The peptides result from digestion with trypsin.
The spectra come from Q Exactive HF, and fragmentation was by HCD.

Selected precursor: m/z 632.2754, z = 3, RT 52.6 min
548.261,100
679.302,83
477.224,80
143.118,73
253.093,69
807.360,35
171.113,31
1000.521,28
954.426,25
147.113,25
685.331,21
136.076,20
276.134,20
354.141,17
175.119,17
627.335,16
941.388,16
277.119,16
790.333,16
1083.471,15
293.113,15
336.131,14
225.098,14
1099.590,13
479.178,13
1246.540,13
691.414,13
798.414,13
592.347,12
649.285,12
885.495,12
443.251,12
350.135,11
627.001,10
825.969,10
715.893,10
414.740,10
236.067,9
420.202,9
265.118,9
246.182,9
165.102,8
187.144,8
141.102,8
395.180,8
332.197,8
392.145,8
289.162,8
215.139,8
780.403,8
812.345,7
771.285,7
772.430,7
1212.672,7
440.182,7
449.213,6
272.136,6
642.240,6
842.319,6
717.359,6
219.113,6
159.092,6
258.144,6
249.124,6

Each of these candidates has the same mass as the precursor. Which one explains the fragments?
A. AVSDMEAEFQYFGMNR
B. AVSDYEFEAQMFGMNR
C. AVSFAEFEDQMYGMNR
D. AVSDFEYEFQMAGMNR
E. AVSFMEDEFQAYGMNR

Answer: D

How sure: 99%
Fragment ions:
- imm. Y, 136.076
- a_2, 143.118
- b_2, 171.113
- y_1, 175.119
- internal-FE-CO, 249.124
- b_3, 258.144
- internal-EY-CO, 265.118
- y_2-NH3, 272.136
- internal-FQ, 276.134
- internal-FE, 277.119
- y_2, 289.162
- internal-EY, 293.113
- internal-SDF, 350.135
- internal-DFE, 392.145
- y_3, 420.202
- internal-FEY, 440.182
- y_4, 477.224
- internal-SDFE, 479.178
- y_5, 548.261
- b_6, 649.285
- y_6, 679.302
- y_7-NH3, 790.333
- y_7, 807.360
- b_7, 812.345
- b_8, 941.388
- y_8, 954.426
- y_9, 1083.471
- y_10, 1246.540
Further peaks fit a co-eluting peptide: DHTLFALVDGHVQFAVK, charge 3, m/z 633.00; its peaks: y_1 147.113, y_2 246.182, b_2 253.093, b_3 354.141, y_5 592.347, b_6 685.331, y_6 691.414, b_7 798.414, y_8 885.495, y_9 1000.521, y_10 1099.590, y_11 1212.672